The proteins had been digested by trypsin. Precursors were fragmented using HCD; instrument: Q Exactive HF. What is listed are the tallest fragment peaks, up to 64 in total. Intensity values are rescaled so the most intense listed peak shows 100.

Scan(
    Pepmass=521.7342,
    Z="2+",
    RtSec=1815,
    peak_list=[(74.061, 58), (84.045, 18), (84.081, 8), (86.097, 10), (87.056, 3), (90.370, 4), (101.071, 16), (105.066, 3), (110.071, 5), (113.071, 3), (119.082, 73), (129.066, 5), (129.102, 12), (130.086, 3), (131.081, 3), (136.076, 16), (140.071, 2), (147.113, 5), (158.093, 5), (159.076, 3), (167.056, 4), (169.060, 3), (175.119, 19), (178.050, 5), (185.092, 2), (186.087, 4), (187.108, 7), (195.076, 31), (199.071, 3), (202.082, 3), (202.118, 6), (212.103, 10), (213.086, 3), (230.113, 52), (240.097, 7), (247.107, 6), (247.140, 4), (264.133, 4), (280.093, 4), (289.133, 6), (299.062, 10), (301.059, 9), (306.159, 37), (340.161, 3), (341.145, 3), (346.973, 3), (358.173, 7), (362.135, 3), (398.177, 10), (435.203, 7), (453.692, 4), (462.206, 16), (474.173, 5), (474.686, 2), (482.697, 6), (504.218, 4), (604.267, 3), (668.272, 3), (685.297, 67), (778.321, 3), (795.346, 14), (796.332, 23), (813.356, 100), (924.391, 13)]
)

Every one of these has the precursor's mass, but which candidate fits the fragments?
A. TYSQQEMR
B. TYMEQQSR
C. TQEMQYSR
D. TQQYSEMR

TQQYSEMR, labeled D. For the b and y ions, the match counts are 3 for A, 1 for B, 3 for C and 7 for D.

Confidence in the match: 0.99
Fragment annotation: y1 175.12, y2 306.16, y3 435.20, y5 685.30, y6 813.36, b2 230.11, b3 358.17, y1-NH3 158.09, y2-NH3 289.13, y5-NH3 668.27, y6-H2O 795.35, y6-NH3 796.33, y6-H2O²⁺ 398.18, y7-NH3 924.39, y7-H2O²⁺ 462.21, b2-H2O 212.10, b2-NH3 213.09, b3-H2O 340.16, b3-NH3 341.15, a1 74.06, a2 202.12, E-H2O immonium 84.05, Q immonium 101.07, Y immonium 136.08